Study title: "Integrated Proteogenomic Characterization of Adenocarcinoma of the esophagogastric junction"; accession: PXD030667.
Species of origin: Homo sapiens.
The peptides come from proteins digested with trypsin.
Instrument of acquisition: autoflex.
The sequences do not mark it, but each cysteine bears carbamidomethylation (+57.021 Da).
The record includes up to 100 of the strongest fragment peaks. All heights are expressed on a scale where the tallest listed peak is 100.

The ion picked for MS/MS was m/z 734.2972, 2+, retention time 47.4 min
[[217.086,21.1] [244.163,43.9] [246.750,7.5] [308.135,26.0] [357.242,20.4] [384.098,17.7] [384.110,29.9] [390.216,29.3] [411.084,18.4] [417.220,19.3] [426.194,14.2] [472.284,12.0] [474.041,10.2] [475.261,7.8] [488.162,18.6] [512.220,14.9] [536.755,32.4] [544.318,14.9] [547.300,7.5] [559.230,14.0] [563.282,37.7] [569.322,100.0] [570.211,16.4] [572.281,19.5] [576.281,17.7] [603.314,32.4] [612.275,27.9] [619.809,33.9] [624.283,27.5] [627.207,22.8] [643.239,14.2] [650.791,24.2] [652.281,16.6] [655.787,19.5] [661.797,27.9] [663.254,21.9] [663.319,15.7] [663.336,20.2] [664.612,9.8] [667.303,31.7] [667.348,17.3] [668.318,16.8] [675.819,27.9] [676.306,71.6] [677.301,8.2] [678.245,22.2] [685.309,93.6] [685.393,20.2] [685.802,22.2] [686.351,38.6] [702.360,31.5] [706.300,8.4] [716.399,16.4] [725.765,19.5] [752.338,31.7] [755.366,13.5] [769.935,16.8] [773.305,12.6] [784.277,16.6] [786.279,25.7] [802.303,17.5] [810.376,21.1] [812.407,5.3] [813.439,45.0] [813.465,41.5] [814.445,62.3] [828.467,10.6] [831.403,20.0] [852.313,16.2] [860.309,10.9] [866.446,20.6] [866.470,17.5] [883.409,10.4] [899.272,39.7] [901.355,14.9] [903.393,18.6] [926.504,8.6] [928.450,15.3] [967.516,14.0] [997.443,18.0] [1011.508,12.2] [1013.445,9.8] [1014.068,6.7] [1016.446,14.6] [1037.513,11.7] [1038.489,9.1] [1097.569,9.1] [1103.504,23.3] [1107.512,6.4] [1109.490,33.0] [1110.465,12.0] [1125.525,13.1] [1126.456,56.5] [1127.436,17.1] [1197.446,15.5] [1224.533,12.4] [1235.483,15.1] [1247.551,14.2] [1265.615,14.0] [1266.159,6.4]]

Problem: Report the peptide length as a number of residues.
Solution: 12 residues long.

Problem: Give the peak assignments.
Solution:
y2 244.16
y4 472.28
y5 569.32
y6 716.40
y7 813.44
y9 1109.49
y10^2 612.28
b4 488.16
b7 899.27
y9-H3PO4 1011.51
y10-H3PO4^2 563.28
b10-H3PO4 1126.46
a2 217.09
precursor-H3PO4^2 685.31
int. PFPDIP 667.35

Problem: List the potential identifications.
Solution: DENES(ph)PFPDIPK - 0.99

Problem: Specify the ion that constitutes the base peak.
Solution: m/z 569.322 = y5; the last 5 residues (PDIPK), charge 1+.

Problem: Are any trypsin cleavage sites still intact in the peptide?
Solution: No missed cleavages.

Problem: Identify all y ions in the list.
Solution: y2, y4, y5, y6, y7, y9 and y10.